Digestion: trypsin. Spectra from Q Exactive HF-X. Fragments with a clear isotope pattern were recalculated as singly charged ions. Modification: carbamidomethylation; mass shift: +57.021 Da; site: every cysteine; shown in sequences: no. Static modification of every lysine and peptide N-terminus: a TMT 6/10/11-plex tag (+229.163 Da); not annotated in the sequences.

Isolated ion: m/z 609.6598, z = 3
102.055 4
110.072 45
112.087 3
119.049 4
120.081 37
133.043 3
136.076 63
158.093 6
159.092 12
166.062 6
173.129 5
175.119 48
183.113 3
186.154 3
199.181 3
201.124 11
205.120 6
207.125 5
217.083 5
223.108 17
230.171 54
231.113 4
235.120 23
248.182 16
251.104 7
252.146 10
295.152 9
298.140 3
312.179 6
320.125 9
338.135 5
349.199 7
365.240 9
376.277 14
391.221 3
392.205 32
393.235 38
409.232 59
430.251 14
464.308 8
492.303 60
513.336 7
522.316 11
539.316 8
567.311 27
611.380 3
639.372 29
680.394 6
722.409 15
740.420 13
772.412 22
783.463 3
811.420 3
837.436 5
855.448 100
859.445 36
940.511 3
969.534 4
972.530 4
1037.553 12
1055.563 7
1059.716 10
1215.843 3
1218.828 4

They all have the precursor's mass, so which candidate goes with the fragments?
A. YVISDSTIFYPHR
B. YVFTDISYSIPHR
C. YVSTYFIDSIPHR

YVFTDISYSIPHR, labeled B.

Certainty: very high
Interpreted peaks: 175.119: y1 | 312.179: y2 | 409.232: y3 | 205.120: y3²⁺ | 522.316: y4 | 772.412: y6 | 859.445: y7 | 972.530: y8 | 393.235: b1 | 492.303: b2 | 639.372: b3 | 740.420: b4 | 855.448: b5 | 1055.563: b7 | 158.093: y1-NH3 | 295.152: y2-NH3 | 391.221: y3-H2O | 392.205: y3-NH3 | 722.409: b4-H2O | 837.436: b5-H2O | 1037.553: b7-H2O | 365.240: a1 | 464.308: a2 | 611.380: a3 | 173.129: internal IS-CO | 183.113: internal IS-H2O | 201.124: internal IS | 207.125: internal PH-CO | 217.083: internal TD | 223.108: internal SY-CO | 235.120: internal PH | 251.104: internal SY | 320.125: internal SYS-H2O | 338.135: internal SYS | 110.072: immonium H | 112.087: immonium R-NH3 | 120.081: immonium F | 136.076: immonium Y | 230.171: intact tag